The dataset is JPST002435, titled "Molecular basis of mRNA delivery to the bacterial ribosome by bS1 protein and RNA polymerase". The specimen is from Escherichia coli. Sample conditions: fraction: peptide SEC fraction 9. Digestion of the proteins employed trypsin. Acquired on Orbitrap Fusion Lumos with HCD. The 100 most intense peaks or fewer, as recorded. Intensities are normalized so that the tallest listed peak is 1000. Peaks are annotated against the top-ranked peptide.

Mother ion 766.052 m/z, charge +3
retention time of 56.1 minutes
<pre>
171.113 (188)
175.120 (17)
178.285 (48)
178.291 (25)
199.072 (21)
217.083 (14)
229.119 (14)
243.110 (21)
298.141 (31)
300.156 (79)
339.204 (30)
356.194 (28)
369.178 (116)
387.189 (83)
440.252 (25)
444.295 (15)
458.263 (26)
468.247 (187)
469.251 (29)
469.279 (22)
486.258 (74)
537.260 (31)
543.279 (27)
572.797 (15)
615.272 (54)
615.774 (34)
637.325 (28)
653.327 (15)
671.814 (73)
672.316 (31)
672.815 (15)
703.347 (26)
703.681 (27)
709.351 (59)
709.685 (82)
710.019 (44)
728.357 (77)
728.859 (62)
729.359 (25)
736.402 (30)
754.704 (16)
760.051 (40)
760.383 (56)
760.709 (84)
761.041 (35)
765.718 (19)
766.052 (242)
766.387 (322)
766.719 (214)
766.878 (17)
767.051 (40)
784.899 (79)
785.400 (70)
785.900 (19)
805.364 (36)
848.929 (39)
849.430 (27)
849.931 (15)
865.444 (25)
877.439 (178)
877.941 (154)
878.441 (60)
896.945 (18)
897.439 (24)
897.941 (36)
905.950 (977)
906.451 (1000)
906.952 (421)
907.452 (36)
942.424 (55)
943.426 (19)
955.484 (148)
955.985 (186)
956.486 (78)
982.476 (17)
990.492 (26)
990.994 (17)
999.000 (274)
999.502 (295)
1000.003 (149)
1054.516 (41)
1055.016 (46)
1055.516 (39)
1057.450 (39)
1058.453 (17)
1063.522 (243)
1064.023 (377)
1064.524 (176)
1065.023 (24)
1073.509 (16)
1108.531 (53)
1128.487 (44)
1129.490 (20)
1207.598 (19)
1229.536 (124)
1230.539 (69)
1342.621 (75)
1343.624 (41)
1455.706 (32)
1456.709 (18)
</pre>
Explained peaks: y1+ +R = 175.12 | y7+ = 805.36 | y8+ +H = 942.42 | y9+ +D = 1057.45 | y10+ +A = 1128.49 | y11+ +T = 1229.54 | y11++ = 615.27 | y12+ +I = 1342.62 | y12++ = 671.81 | y13+ +L = 1455.71 | y14++ +L = 784.90 | y15++ +Q = 848.93 | y16++ +G = 877.44 | y17++ +G = 905.95 | y18++ +V = 955.48 | y19++ +S = 999.00 | y20++ +E = 1063.52 | y20+++ = 709.35 | b2+ +AV = 171.11 | b3+ +E = 300.16 | b4+ +S = 387.19 | b5+ +V = 486.26 | b6+ +G = 543.28 | b8+ +GQ = 728.36 | y17-H2O++ = 896.95 | y17-NH3++ = 897.44 | y19-NH3++ = 990.49 | y20-H2O++ = 1054.52 | b4-H2O+ = 369.18 | b5-H2O+ = 468.25 | a5+ = 458.26 | prec-H2O+++ = 760.05 | prec+++ = 766.05 | internal-ES-H2O = 199.07 | internal-ES = 217.08 | internal-VE = 229.12 | internal-GGQ = 243.11 | internal-GGQL = 356.19 | b5-H2O+ 13C = 469.25 | y11++ 13C = 615.77 | y12++ 13C = 672.32 | y12++ 13C2 = 672.82 | y20+++ 13C = 709.69 | y20+++ 13C2 = 710.02 | b8+ 13C = 729.36 | prec-H2O+++ 13C = 760.38 | prec+++ 13C = 766.39 | prec+++ 13C2 = 766.72 | prec+++ 13C3 = 767.05 | y14++ 13C = 785.40 | y14++ 13C2 = 785.90 | y15++ 13C = 849.43 | y15++ 13C2 = 849.93 | y16++ 13C = 877.94 | y16++ 13C2 = 878.44 | y17-NH3++ 13C = 897.94 | y17++ 13C = 906.45 | y17++ 13C2 = 906.95 | y17++ 13C3 = 907.45 | y8+ 13C = 943.43 | y18++ 13C = 955.99 | y18++ 13C2 = 956.49 | y19-NH3++ 13C = 990.99 | y19++ 13C = 999.50 | y19++ 13C2 = 1000.00 | y20-H2O++ 13C = 1055.02 | y20-H2O++ 13C2 = 1055.52 | y9+ 13C = 1058.45 | y20++ 13C = 1064.02 | y20++ 13C2 = 1064.52 | y20++ 13C3 = 1065.02 | y10+ 13C = 1129.49 | y11+ 13C = 1230.54 | y12+ 13C = 1343.62 | y13+ 13C = 1456.71
Top candidate: AVESVGGQLLITADHGNAEQMR
Reliability: 0.99
Formula: C95H158N30O34S; Monoisotopic mass: 2295.1277 Da; Explained intensity: 92%; Bonds covered: 15 of 21; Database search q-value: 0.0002; Organism: Escherichia coli